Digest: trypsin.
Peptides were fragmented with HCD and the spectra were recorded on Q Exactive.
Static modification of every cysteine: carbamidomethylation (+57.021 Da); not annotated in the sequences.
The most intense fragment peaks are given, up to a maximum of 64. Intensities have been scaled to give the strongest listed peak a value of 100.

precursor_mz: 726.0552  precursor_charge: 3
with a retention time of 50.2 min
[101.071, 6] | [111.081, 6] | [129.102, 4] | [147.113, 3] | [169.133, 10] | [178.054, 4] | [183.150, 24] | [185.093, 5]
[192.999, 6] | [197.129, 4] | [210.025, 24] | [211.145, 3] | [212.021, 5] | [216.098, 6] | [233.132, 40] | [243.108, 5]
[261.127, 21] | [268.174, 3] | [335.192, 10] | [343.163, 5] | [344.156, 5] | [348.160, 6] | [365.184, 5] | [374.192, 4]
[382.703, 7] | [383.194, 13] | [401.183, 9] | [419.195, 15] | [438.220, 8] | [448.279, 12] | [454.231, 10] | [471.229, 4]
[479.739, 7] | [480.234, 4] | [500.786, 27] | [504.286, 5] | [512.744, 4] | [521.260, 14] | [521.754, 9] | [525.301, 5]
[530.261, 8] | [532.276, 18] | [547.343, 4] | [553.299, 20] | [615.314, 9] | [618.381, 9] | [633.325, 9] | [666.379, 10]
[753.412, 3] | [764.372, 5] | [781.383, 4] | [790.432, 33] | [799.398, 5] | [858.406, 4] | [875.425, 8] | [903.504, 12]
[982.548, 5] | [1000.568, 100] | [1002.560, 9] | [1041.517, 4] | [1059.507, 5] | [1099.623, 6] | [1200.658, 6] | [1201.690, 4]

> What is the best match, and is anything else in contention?
M[Oxidation]ISAITNQTTVPIGDAVISTK
Confidence in the match: secure, 99%
Close rivals: none close

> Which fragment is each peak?
101.071 -> imm(Q) | 129.102 -> y1-18 | 147.113 -> y1 | 183.150 -> internal PI-28 | 197.129 -> b2-64 | 211.145 -> internal PI | 216.098 -> internal TN | 233.132 -> a2 | 243.108 -> internal NQ | 261.127 -> b2 | 335.192 -> y3 | 343.163 -> internal GDAV | 344.156 -> internal TNQ | 348.160 -> b3 | 383.194 -> internal PIGD | 401.183 -> b4-18 | 419.195 -> b4 | 448.279 -> y4 | 454.231 -> internal PIGDA | 500.786 -> y10^2 | 504.286 -> a5 | 532.276 -> b5 | 547.343 -> y5 | 553.299 -> internal PIGDAV | 615.314 -> b6-18 | 618.381 -> y6 | 633.325 -> b6 | 790.432 -> y8 | 858.406 -> b8-17 | 875.425 -> b8 | 903.504 -> y9 | 982.548 -> y10-18 | 1000.568 -> y10 | 1059.507 -> b10-18 | 1099.623 -> y11

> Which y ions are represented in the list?
y1, y3, y4, y5, y6, y8, y9, y10 and y11.

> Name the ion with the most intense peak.
m/z 1000.568 is due to y10, that is, the last 10 residues (PIGDAVISTK), charge 1+.

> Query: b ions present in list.
b2, b3, b4, b5, b6 and b8.

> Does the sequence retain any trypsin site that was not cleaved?
Missed sites: 0.